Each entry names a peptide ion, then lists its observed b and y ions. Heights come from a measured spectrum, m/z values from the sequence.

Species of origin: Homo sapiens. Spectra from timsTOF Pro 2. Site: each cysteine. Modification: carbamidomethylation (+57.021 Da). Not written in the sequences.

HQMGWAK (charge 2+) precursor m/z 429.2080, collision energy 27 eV
  pico 720.350 intens. 3127 "y6"
  pico 711.303 intens. 3630 "b6"
  pico 640.266 intens. 3521 "b5"
  pico 592.291 intens. 4692 "y5"
  pico 461.251 intens. 3911 "y4"
  pico 454.187 intens. 4133 "b4"
  pico 404.229 intens. 1229 "y3"
  pico 397.165 intens. 3074 "b3"
  pico 266.125 intens. 10000 "b2"
  pico 218.150 intens. 3521 "y2"

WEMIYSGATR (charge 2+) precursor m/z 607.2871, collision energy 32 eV
  pico 1027.488 intens. 1576 "y9"
  pico 898.445 intens. 9111 "y8"
  pico 767.405 intens. 3220 "y7"
  pico 654.321 intens. 10000 "y6"
  pico 560.254 intens. 1576 "b4"
  pico 491.257 intens. 2876 "y5"
  pico 447.170 intens. 5410 "b3"
  pico 404.225 intens. 3425 "y4"
  pico 347.204 intens. 753 "y3"
  pico 316.129 intens. 5684 "b2"

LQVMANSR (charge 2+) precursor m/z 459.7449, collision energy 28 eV
  pico 805.398 intens. 1172 "y7"
  pico 677.340 intens. 10000 "y6"
  pico 657.339 intens. 682 "b6"
  pico 578.271 intens. 5605 "y5"
  pico 472.259 intens. 810 "b4"
  pico 447.231 intens. 1407 "y4"
  pico 376.194 intens. 1620 "y3"
  pico 341.218 intens. 469 "b3"
  pico 262.151 intens. 725 "y2"
  pico 242.150 intens. 1450 "b2"

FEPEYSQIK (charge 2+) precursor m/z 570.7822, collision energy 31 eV
  pico 994.452 intens. 165 "b8"
  pico 993.489 intens. 421 "y8"
  pico 864.446 intens. 10000 "y7"
  pico 767.393 intens. 4060 "y6"
  pico 753.309 intens. 376 "b6"
  pico 666.277 intens. 316 "b5"
  pico 638.351 intens. 5098 "y5"
  pico 503.214 intens. 165 "b4"
  pico 475.287 intens. 2271 "y4"
  pico 388.255 intens. 1278 "y3"
  pico 277.118 intens. 1444 "b2"
  pico 260.197 intens. 722 "y2"

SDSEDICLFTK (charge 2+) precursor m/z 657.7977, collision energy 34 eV
  pico 1112.529 intens. 700 "y9"
  pico 1025.497 intens. 800 "y8"
  pico 896.455 intens. 2600 "y7"
  pico 807.283 intens. 733 "b7"
  pico 781.428 intens. 1801 "y6"
  pico 668.344 intens. 7866 "y5"
  pico 647.252 intens. 1166 "b6"
  pico 534.168 intens. 10000 "b5"
  pico 508.313 intens. 3032 "y4"
  pico 419.141 intens. 867 "b4"
  pico 395.229 intens. 900 "y3"
  pico 290.098 intens. 2534 "b3"
  pico 248.160 intens. 3667 "y2"
  pico 203.066 intens. 1666 "b2"

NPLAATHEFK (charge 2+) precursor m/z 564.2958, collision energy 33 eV
  pico 1013.541 intens. 609 "y9"
  pico 916.489 intens. 4265 "y8"
  pico 834.410 intens. 3096 "b8"
  pico 803.405 intens. 10000 "y7"
  pico 732.367 intens. 7969 "y6"
  pico 705.368 intens. 2183 "b7"
  pico 661.330 intens. 4722 "y5"
  pico 560.283 intens. 5684 "y4"
  pico 467.261 intens. 1726 "b5"
  pico 423.224 intens. 5786 "y3"
  pico 396.224 intens. 3960 "b4"
  pico 325.187 intens. 4111 "b3"
  pico 294.181 intens. 1270 "y2"
  pico 212.103 intens. 508 "b2"

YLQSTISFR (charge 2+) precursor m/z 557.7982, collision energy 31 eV
  pico 951.526 intens. 2332 "y8"
  pico 838.442 intens. 8032 "y7"
  pico 710.383 intens. 10000 "y6"
  pico 623.351 intens. 6323 "y5"
  pico 522.303 intens. 2747 "y4"
  pico 492.245 intens. 1865 "b4"
  pico 409.219 intens. 5957 "y3"
  pico 405.213 intens. 2900 "b3"
  pico 322.187 intens. 5649 "y2"
  pico 277.155 intens. 2642 "b2"

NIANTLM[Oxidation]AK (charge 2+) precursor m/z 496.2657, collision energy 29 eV
  pico 774.381 intens. 9180 "b7"
  pico 764.397 intens. 7705 "y7"
  pico 693.360 intens. 2295 "y6"
  pico 579.317 intens. 6230 "y5"
  pico 478.269 intens. 4590 "y4"
  pico 365.185 intens. 10000 "y3"
  pico 299.171 intens. 4917 "b3"

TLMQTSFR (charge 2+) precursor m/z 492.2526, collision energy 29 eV
  pico 882.450 intens. 2927 "y7"
  pico 769.366 intens. 10000 "y6"
  pico 638.326 intens. 9331 "y5"
  pico 510.267 intens. 2744 "y4"
  pico 409.219 intens. 2500 "y3"
  pico 346.180 intens. 2378 "b3"
  pico 322.187 intens. 2195 "y2"
  pico 215.139 intens. 1890 "b2"

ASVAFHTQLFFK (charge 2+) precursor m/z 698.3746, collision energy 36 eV
  pico 1138.604 intens. 2693 "y9"
  pico 1067.567 intens. 7690 "y8"
  pico 955.500 intens. 7500 "b9"
  pico 920.499 intens. 8652 "y7"
  pico 842.416 intens. 2115 "b8"
  pico 783.440 intens. 7500 "y6"
  pico 714.357 intens. 8076 "b7"
  pico 613.309 intens. 4038 "b6"
  pico 441.250 intens. 10000 "y3"
  pico 294.181 intens. 8652 "y2"
  pico 258.145 intens. 5000 "b3"